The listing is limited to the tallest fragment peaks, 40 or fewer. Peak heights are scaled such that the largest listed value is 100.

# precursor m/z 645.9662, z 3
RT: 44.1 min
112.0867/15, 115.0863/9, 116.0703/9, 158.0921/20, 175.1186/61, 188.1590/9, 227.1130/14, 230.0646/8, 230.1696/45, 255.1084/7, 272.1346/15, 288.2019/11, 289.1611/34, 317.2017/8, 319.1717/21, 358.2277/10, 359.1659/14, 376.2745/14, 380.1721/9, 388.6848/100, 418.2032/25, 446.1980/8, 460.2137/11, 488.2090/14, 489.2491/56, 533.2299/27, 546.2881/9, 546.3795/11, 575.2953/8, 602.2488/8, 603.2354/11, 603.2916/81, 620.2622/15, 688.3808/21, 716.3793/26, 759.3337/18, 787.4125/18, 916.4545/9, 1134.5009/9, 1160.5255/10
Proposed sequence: [TMT6plex]-SGDNLAEEN[Deamidated]SRDENR
Est. probability: 99%
PTMs: a TMT 6/10/11-plex tag on the N-terminus and deamidation on N9; Chemical formula: C72[13C]4H123N24[15N]O34; Monoisotopic mass: 1934.8769 Da; Mass error: -0.1 ppm; Explained intensity: 78%; Backbone bonds with an ion: 12 of 14; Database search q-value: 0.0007
Ions assigned:
mz,ion
175.1186,y_1+
289.1611,y_2+
418.2032,y_3+
533.2299,y_4+
388.6848,y_6++
446.1980,y_7++
317.2017,b_1+
489.2491,b_3+
603.2916,b_4+
716.3793,b_5+
787.4125,b_6+
916.4545,b_7+
1160.5255,b_9+
158.0921,y_1-NH3+
272.1346,y_2-NH3+
759.3337,y_6-NH3+
380.1721,y_6-NH3++
602.2488,y_10-NH3++
575.2953,a_4+
688.3808,a_5+
359.1659,N[Deamidated]SR internal
488.2090,EN[Deamidated]SR internal
112.0867,imm R-NH3
230.1696,cleaved tag

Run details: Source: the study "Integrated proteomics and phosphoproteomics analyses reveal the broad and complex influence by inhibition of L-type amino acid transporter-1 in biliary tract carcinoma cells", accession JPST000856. The sample was taken from Homo sapiens. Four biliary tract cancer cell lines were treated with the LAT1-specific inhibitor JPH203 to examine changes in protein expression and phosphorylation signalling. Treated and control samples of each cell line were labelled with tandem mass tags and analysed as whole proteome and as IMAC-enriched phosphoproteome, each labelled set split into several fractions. Experimental condition: strain: KKU-213; material: biliary tract cancer cells; extract: whole proteome. Protease for the digest: trypsin. Spectrometer: Q Exactive.